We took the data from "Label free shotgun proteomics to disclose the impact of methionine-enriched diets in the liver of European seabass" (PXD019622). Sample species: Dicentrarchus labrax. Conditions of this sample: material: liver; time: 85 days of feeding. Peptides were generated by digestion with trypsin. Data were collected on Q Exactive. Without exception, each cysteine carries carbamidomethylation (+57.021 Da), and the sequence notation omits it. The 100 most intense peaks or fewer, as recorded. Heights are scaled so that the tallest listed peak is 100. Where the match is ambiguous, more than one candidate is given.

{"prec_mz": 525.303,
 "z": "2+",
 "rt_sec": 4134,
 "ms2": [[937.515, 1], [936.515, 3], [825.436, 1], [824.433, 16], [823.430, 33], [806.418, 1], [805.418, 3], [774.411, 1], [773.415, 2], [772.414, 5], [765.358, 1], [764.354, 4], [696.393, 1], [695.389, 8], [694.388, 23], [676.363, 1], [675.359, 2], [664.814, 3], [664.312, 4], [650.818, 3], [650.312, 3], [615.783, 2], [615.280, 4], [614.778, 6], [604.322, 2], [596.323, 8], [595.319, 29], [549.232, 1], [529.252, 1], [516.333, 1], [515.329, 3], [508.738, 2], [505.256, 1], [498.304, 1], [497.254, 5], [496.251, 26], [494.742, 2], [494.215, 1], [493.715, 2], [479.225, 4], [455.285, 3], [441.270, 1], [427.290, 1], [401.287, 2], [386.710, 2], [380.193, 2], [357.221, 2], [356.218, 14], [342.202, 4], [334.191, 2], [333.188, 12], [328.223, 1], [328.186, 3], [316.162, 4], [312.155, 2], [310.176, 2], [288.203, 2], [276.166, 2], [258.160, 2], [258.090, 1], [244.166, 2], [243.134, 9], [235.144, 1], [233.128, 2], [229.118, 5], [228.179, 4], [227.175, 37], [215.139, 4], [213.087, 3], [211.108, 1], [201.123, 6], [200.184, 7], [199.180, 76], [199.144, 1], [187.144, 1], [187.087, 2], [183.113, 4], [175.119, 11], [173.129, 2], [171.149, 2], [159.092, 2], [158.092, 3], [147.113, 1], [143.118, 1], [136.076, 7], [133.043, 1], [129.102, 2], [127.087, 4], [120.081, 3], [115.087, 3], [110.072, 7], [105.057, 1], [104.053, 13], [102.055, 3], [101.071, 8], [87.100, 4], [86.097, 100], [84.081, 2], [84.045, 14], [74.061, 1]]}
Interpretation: LLEVVYGTR
Confidence: almost certain
Mods: none | Theoretical neutral mass: 1048.5917 Da | From protein: Peroxisomal bifunctional enzyme (ehhadh, A0A8C4NT06) | Residues: 438-446 | Taxon: Dicentrarchus labrax | Neutral mass: 1048.591 Da
Fragment assignments: {"175.119": "y1", "276.166": "y2", "333.188": "y3", "496.251": "y4", "595.319": "y5", "694.388": "y6", "823.430": "y7", "936.515": "y8", "227.175": "b2", "356.218": "b3", "455.285": "b4", "158.092": "y1-NH3", "316.162": "y3-NH3", "479.225": "y4-NH3", "805.418": "y7-H2O", "199.180": "a2", "328.223": "a3", "427.290": "a4", "171.149": "int. VV-CO", "199.144": "int. VV", "201.123": "int. EV-CO", "211.108": "int. EV-H2O", "215.139": "int. LE-CO", "229.118": "int. EV", "243.134": "int. LE", "310.176": "int. EVV-H2O", "328.186": "int. EVV", "342.202": "int. LEV", "441.270": "int. LEVV", "74.061": "imm(T)", "84.045": "imm(E-H2O)", "86.097": "imm(L/I)", "102.055": "imm(E)", "136.076": "imm(Y)", "87.100": "imm(L/I) iso1", "200.184": "a2 iso1", "228.179": "b2 iso1", "334.191": "y3 iso1", "357.221": "b3 iso1", "497.254": "y4 iso1", "596.323": "y5 iso1", "695.389": "y6 iso1", "696.393": "y6 iso2", "806.418": "y7-H2O iso1", "824.433": "y7 iso1", "825.436": "y7 iso2", "937.515": "y8 iso1"}